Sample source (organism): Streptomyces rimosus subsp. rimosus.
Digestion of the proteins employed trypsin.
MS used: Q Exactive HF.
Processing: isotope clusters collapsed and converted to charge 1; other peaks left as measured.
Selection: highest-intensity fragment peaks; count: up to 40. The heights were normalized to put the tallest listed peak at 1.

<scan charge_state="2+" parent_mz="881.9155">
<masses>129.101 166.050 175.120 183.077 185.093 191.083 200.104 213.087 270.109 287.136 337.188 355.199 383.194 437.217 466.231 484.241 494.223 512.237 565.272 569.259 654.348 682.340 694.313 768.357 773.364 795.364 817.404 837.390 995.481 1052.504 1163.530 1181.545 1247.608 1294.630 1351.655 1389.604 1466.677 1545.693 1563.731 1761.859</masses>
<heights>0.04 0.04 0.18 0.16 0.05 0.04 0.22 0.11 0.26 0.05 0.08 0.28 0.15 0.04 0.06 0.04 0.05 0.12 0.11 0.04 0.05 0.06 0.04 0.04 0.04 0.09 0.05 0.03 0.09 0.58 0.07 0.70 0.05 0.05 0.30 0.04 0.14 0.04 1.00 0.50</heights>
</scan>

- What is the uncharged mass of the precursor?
  The m/z less the proton mass (1.00728), all multiplied by 2, is 1761.816 Da.

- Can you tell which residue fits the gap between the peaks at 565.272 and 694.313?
  The gap equals 129.041 and corresponds to glutamate (E), which has a residue mass of 129.043.

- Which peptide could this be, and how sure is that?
  - AQPDGIEGISTEQFDR | 99%

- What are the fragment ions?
  - y1, 175.120
- b2-NH3, 183.077
- internal-PD-CO, 185.093
- b2, 200.104
- internal-PD, 213.087
- internal-PDG, 270.109
- internal-PDGI, 383.194
- y3, 437.217
- internal-PDGIE, 512.237
- y4, 565.272
- internal-PDGIEG, 569.259
- y5, 694.313
- b8, 768.357
- y14-H2O++, 773.364
- y6, 795.364
- y15-H2O++, 837.390
- y8, 995.481
- y9, 1052.504
- y10-H2O, 1163.530
- y10, 1181.545
- y11, 1294.630
- y12, 1351.655
- y13, 1466.677
- y14, 1563.731

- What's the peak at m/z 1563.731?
  That's y14 at m/z 1563.731, in other words the last 14 residues (PDGIEGISTEQFDR), charge 1+.

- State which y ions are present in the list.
  y1, y3, y4, y5, y6, y8, y9, y10, y11, y12, y13 and y14.

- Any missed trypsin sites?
  None were missed.